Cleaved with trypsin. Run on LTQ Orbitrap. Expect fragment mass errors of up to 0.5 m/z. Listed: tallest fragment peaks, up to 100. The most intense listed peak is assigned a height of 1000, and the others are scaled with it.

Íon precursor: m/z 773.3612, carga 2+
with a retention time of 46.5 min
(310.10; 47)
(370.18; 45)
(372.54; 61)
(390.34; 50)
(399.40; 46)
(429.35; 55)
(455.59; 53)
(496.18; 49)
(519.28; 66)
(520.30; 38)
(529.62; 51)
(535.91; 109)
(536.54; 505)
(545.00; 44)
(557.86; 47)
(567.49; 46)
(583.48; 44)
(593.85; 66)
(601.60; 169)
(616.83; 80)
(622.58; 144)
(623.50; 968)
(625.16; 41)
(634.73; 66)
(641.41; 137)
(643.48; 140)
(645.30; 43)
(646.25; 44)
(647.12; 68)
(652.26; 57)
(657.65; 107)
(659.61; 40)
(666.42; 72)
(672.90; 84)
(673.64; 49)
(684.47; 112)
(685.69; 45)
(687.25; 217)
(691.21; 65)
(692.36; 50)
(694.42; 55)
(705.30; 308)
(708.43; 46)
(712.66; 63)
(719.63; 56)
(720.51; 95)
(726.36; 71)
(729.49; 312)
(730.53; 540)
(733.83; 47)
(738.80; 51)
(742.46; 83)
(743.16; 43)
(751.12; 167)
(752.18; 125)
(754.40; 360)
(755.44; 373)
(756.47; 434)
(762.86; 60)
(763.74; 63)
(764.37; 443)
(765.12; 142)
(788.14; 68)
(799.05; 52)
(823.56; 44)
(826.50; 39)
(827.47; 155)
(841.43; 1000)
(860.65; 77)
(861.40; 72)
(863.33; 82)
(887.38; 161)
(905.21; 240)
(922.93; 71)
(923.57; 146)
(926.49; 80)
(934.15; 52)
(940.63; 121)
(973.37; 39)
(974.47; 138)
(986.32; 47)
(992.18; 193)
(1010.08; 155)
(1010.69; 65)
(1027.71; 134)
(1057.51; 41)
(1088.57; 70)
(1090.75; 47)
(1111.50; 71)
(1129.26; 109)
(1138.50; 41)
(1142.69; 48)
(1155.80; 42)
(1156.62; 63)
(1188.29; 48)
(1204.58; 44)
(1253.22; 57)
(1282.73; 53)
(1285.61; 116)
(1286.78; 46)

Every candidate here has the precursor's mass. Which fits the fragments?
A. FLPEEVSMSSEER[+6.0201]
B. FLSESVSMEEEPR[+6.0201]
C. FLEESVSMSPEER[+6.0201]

Answer C: FLEESVSMSPEER[+6.0201]. Per candidate, the matched b and y ions number 5 for A, 4 for B and 15 for C.

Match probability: 99%
Peak labels: 536.54 y4 | 623.50 y5 | 754.40 y6 | 841.43 y7 | 940.63 y8 | 1027.71 y9 | 1156.62 y10 | 1285.61 y11 | 643.48 y11++ | 390.34 b3 | 705.30 b6 | 923.57 b8 | 823.56 y7-H2O | 764.37 p-H2O++ | 1286.78 y11 M+1